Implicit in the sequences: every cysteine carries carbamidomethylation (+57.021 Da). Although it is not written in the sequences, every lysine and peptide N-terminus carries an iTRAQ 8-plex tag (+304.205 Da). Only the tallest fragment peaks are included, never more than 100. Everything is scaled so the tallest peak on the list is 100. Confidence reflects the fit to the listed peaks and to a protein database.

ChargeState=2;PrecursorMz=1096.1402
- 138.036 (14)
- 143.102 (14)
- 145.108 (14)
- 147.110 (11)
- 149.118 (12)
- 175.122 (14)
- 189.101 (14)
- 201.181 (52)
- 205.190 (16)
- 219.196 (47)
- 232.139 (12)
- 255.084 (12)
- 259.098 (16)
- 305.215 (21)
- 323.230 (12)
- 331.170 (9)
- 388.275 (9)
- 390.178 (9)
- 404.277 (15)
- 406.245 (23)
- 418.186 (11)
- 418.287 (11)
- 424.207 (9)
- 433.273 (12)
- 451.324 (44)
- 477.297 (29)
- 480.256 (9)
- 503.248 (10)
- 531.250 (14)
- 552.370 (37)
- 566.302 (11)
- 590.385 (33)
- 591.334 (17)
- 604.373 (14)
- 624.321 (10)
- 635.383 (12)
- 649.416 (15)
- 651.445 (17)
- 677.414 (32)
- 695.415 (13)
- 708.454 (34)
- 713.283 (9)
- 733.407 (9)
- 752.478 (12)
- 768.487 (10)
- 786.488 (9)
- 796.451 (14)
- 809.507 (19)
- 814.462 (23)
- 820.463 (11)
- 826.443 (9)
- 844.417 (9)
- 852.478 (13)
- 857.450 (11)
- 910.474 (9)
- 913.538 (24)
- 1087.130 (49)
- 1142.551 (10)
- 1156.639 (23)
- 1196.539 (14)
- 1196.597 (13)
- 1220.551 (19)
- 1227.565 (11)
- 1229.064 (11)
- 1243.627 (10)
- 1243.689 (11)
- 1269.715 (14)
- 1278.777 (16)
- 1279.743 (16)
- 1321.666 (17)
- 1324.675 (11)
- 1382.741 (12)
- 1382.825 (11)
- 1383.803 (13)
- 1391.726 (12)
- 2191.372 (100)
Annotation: y1 = 451.324; y2 = 552.370; y3 = 651.445; y4 = 708.454; y5 = 809.507; y9 = 1278.777; b1 = 406.245; b2 = 477.297; b3 = 590.385; b4 = 677.414; b5 = 814.462; b6 = 913.538; b8 = 1156.639; b9 = 1269.715; b9 2+ = 635.383; b10 = 1382.825; b13 2+ = 820.463; b5-H2O = 796.451; b11-H2O 2+ = 733.407; a4 = 649.416; a5 = 786.488; prec-H2O 2+ = 1087.130; intact tag = 305.215
Top hit: TALSHVENLITGVTK
ID confidence: 0.99
Mods: only the fixed ones
Monoisotopic mass: 2190.2833 Da
Precursor error: -8.0 ppm
Share of listed intensity explained: 39%
Order not fixed by the main ion series: E7-N8

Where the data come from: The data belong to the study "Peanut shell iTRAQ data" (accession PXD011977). The sample was obtained from Arachis hypogaea. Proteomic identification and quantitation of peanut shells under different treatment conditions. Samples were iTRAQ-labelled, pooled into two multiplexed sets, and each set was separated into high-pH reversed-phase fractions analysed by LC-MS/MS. Sample conditions: run type: fraction series; material: shell; extract: high-pH reversed-phase peptide fraction; itraq channels: mixed treatment conditions. Protease: trypsin. The spectra were recorded on TripleTOF 5600.